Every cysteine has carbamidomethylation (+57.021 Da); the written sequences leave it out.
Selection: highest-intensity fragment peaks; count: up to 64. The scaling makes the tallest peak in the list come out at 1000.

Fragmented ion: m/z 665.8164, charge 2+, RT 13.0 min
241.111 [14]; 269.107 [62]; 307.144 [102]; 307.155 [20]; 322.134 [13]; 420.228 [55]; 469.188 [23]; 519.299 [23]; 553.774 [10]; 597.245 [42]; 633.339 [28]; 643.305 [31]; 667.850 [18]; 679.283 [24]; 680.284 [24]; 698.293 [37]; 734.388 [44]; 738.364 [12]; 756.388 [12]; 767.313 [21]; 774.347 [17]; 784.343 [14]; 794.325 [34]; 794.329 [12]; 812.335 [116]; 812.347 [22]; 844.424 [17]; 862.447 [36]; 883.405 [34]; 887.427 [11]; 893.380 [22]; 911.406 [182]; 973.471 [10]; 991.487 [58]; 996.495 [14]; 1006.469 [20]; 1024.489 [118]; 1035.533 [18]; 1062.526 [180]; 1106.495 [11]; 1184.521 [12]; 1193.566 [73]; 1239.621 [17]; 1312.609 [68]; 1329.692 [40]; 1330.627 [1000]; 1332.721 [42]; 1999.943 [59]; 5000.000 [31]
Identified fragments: [(241.111, "a2+"), (269.107, "b2+"), (307.144, "y2+"), (322.134, "b3-H2O+"), (420.228, "y3+"), (469.188, "b4+"), (519.299, "y4+"), (597.245, "b5+"), (633.339, "y5+"), (680.284, "b6-H2O+"), (698.293, "b6+"), (734.388, "y6+"), (784.343, "a7+"), (794.325, "b7-H2O+"), (812.335, "b7+"), (862.447, "y7+"), (883.405, "a8+"), (911.406, "b8+"), (973.471, "y8-H2O+"), (991.487, "y8+"), (996.495, "a9+"), (1006.469, "b9-H2O+"), (1024.489, "b9+"), (1062.526, "y9+"), (1184.521, "b10+"), (1193.566, "y10+"), (1330.627, "parent+")]
Plausible peptides: {"HMAEQTNVICK": "99%"}
Mass error: +1.0 ppm; Backbone bonds with an ion: 10 of 10; Observed mass: 1329.618 Da; Order taken from the database: none

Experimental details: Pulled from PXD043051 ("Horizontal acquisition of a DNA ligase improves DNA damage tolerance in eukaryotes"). Sample from Adineta vaga. Recorded for this sample: material: whole animal soluble protein extract. Cleavage enzyme: trypsin. Run on timsTOF Pro.